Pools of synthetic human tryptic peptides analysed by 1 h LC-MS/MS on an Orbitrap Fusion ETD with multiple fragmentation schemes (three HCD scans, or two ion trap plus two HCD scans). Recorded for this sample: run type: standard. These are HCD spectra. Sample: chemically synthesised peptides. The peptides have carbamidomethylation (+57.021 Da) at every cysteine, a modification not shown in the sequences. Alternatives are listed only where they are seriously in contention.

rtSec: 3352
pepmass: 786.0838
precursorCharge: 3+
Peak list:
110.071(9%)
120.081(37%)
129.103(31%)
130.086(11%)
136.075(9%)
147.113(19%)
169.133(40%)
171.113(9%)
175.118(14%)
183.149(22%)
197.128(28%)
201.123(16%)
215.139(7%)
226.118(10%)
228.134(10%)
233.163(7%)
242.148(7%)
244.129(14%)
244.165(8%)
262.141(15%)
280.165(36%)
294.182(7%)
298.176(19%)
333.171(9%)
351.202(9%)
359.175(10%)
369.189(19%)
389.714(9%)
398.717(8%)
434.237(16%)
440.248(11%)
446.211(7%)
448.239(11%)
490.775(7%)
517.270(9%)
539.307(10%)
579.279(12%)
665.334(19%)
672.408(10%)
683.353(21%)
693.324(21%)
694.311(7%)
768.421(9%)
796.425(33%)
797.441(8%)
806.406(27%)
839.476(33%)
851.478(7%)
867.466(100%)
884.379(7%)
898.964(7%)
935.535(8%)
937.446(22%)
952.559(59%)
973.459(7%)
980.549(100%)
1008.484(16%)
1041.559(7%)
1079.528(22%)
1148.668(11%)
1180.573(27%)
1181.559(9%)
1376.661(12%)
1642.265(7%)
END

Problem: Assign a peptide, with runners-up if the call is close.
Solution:
  RPDNLSLALPVTAAMLNMSVDK [0.99]

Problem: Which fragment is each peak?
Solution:
867.466 b8
980.549 b9
952.559 a9
169.133 PV-CO internal
280.165 PVT-H2O internal
839.476 a8
796.425 b7
129.103 y1-H2O
197.128 PV internal
1180.573 y11
806.406 y7
1079.528 y10
937.446 y8
693.324 y6
683.353 b6
665.334 b6-H2O
298.176 PVT internal
369.189 b3
147.113 y1
434.237 b8^2
201.123 LS internal
1008.484 y9
262.141 y2
244.129 y2-H2O
579.279 y5
448.239 y4
130.086 y1-NH3
440.248 PVTAA internal
228.134 NL internal
539.307 b10^2
359.175 MLN internal
333.171 b6-H2O^2
389.714 b7-H2O^2
398.717 b7^2
490.775 b9^2